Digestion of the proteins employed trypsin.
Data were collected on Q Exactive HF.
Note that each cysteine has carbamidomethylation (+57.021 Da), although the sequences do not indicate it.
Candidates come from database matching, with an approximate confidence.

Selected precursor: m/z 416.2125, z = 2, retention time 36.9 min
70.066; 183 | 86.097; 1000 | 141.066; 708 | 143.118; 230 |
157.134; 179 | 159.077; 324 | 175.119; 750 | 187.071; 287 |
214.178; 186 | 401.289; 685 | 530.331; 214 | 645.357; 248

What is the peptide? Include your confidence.
ADDELLR
Certainty: very likely

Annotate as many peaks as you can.
86.097 imm. L/I, 175.119 y1, 401.289 y3, 159.077 a2, 187.071 b2, 645.357 y5, 530.331 y4

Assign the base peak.
The m/z 86.097 peak is imm. L/I, meaning the immonium ion of leucine or isoleucine.

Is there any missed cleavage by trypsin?
None were missed.

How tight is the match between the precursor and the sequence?
A theoretical m/z of 416.2140 puts the error at -3.5 ppm.